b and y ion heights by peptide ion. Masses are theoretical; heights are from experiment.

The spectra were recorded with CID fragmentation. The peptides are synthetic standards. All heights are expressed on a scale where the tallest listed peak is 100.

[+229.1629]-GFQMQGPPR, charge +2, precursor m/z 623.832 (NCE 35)
175.119|2 = y1;
272.172|2 = y2;
287.192|15 = b1;
343.176|6 = y6^2;
369.224|15 = y3;
407.205|3 = y7^2;
426.246|28 = y4;
434.260|20 = b2;
480.740|4 = y8^2;
554.305|15 = y5;
562.319|54 = b3;
685.345|22 = y6;
693.359|28 = b4;
813.404|20 = y7;
821.418|79 = b5;
878.439|100 = b6;
960.472|19 = y8;
975.492|8 = b7;
1072.545|13 = b8

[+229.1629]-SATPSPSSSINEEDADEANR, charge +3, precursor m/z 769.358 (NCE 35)
289.162|12 = y2;
317.202|4 = b1;
338.156|8 = y6^2;
360.199|20 = y3;
388.239|20 = b2;
460.191|8 = y8^2;
489.242|88 = y4;
581.734|24 = y10^2;
586.340|12 = b4;
604.269|44 = y5;
638.276|24 = y11^2;
673.372|100 = b5;
675.306|44 = y6;
681.792|28 = y12^2;
725.308|80 = y13^2;
790.333|52 = y7;
817.350|24 = y15^2;
857.457|24 = b7;
860.866|8 = y16^2;
919.375|44 = y8;
944.489|20 = b8;
959.917|12 = y18^2;
995.435|12 = y19^2;
1031.521|28 = b9;
1048.418|20 = y9;
1144.605|36 = b10;
1162.461|60 = y10;
1275.545|8 = y11;
1362.577|8 = y12

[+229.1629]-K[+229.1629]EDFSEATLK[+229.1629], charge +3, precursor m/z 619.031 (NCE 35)
294.218|2 = b1^2;
358.739|6 = b2^2;
376.276|14 = y1;
416.252|100 = b3^2;
489.360|20 = y2;
533.303|12 = b5^2;
587.428|2 = b1;
590.407|17 = y3;
597.824|32 = b6^2;
633.343|23 = b7^2;
661.445|22 = y4;
683.866|18 = b8^2;
740.408|7 = b9^2;
790.487|6 = y5;
831.498|3 = b3;
877.519|6 = y6;
1024.588|21 = y7;
1139.615|1 = y8